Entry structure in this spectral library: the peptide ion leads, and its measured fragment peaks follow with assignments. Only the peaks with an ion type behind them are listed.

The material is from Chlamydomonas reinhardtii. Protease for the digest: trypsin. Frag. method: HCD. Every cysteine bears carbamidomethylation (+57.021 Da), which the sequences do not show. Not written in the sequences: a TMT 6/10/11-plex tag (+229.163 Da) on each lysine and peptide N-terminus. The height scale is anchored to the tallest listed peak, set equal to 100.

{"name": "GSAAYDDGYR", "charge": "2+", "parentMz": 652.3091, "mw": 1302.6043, "mz": [112.087, 136.075, 158.092, 175.118, 230.169, 287.190, 321.154, 346.228, 374.222, 378.176, 395.202, 417.264, 445.258, 488.303, 510.229, 516.296, 608.226, 625.256, 679.360, 794.387, 859.351, 909.411, 930.396, 966.433], "intensity": [10, 44, 18, 59, 39, 5, 3, 4, 14, 4, 100, 4, 17, 3, 35, 33, 3, 3, 9, 26, 2, 32, 3, 19], "assignment": ["imm. R-17", "imm. Y", "y1-17", "y1", "tag ion", "b1", "y2-17", "a2", "b2", "y3-17", "y3", "a3", "b3", "a4", "y4", "b4", "y5-17", "y5", "b5", "b6", "y7", "b7", "y8", "b8"]}
ID confidence: 0.99

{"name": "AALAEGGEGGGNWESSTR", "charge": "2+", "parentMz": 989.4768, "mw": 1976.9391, "mz": [158.092, 159.091, 175.119, 230.169, 273.211, 301.206, 344.248, 372.243, 450.229, 457.331, 485.326, 556.365, 579.269, 685.404, 742.428, 799.449, 862.356, 900.491, 928.487, 936.410, 980.465, 985.508, 1042.534, 1050.457, 1099.548, 1213.593, 1236.516, 1293.541, 1399.672, 1404.576, 1422.581, 1476.605, 1493.621, 1606.695, 1677.742], "intensity": [6, 16, 31, 70, 29, 63, 22, 100, 38, 19, 89, 39, 5, 46, 18, 5, 6, 8, 23, 5, 24, 7, 6, 54, 8, 17, 9, 64, 5, 6, 32, 5, 43, 24, 31], "assignment": ["y1-17", "imm. W", "y1", "tag ion", "a1", "b1", "a2", "b2", "y4", "a3", "b3", "b4", "y5", "b5", "b6", "b7", "y7-17", "a8", "b8", "y8", "prec-18^2", "b9", "b10", "y10", "b11", "b12", "y12", "y13", "b13", "y14-18", "y14", "y15-17", "y15", "y16", "y17"]}
ID confidence: 0.99

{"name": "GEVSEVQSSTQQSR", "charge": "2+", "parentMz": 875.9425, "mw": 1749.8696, "mz": [112.087, 158.092, 175.118, 230.112, 230.169, 245.123, 257.124, 259.196, 262.150, 287.191, 373.181, 388.238, 390.208, 416.232, 487.305, 515.301, 518.266, 584.321, 602.332, 619.313, 703.380, 706.346, 713.363, 731.375, 793.376, 802.447, 830.443, 866.933, 904.407, 921.435, 958.500, 1020.503, 1027.525, 1045.535, 1114.554, 1132.559, 1149.542, 1215.599, 1218.570, 1233.611, 1236.576, 1335.645, 1361.668, 1446.677, 1464.686], "intensity": [12, 16, 36, 8, 43, 10, 9, 10, 12, 22, 7, 36, 4, 100, 26, 44, 11, 7, 30, 9, 24, 9, 11, 99, 24, 10, 66, 47, 8, 32, 51, 47, 9, 18, 13, 11, 21, 8, 7, 7, 62, 42, 9, 4, 17], "assignment": ["imm. R-17", "y1-17", "y1", "internal TQ", "tag ion", "y2-17", "internal QQ", "a1", "y2", "b1", "y3-17", "a2", "y3", "b2", "a3", "b3", "y4", "b4-18", "b4", "y5", "a5", "y6", "b5-18", "b5", "y7", "a6", "b6", "prec-18^2", "y8-17", "y8", "b7", "y9", "b8-18", "b8", "b9-18", "b9", "y10", "b10-18", "y11-18", "b10", "y11", "y12", "b11", "y13-18", "y13"]}
ID confidence: 0.99

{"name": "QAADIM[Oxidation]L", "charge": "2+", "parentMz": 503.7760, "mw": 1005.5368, "mz": [132.101, 215.138, 230.169, 261.125, 279.136, 328.222, 330.232, 358.227, 401.269, 429.264, 471.774, 472.306, 500.301, 615.327, 700.415, 728.411, 811.447], "intensity": [2, 13, 5, 2, 6, 1, 2, 8, 1, 11, 4, 1, 8, 100, 4, 18, 1], "assignment": ["y1", "y2-64", "tag ion", "y2-18", "y2", "y3-64", "a1", "b1", "a2", "b2", "prec-64^2", "a3", "b3", "b4", "a5", "b5", "b6-64"]}
ID confidence: 0.99